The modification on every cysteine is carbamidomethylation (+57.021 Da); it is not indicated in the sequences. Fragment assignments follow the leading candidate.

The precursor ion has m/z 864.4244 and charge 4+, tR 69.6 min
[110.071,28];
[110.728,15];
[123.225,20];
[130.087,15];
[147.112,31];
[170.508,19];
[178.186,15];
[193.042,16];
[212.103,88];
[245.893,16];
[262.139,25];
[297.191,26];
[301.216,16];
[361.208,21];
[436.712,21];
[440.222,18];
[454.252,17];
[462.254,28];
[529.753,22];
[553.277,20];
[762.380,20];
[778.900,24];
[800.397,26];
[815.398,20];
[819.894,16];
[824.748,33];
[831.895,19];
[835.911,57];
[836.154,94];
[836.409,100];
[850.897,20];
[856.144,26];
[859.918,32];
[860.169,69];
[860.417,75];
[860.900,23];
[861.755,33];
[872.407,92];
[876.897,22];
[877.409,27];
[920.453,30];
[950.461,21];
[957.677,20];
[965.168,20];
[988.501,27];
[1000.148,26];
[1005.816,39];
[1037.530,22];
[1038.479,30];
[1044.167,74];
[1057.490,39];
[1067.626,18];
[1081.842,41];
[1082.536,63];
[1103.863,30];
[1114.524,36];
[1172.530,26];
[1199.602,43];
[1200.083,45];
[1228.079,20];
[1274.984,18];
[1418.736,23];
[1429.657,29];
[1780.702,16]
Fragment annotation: {"y1": 147.112, "y2": 262.139, "y3": 361.208, "y4": 462.254, "y7": 815.398, "y8": 872.407, "y8(2+)": 436.712, "y10": 1057.490, "y11": 1172.530, "y14": 1429.657, "y16(2+)": 876.897, "y26(3+)": 1005.816, "y27(3+)": 1044.167, "y28(3+)": 1081.842, "y29(4+)": 835.911, "b3": 212.103, "b5": 440.222, "b13": 1418.736, "b16(2+)": 920.453, "b21(2+)": 1199.602, "b22(2+)": 1228.079, "b23(3+)": 861.755, "y1-NH3": 130.087, "parent-H2O(4+)": 859.918, "parent-NH3(4+)": 860.169, "H immonium": 110.071, "y29(4+) iso1": 836.154, "y29(4+) iso2": 836.409, "parent-NH3(4+) iso1": 860.417}
Possible identities:
1. GGPLDGTYRLIQFHFHWGSLDGQGSEHTVDK	99%
PTMs: none | Elemental formula: C155H224N44O47 | Calculated monoisotopic mass: 3453.6491 Da | Neutral mass: 3453.668 Da | Order taken from the database: G6-F13, H14-F15, G18-L20, S25-H27

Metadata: Sample species: Homo sapiens. Proteins were digested with trypsin. The fragments were produced by HCD.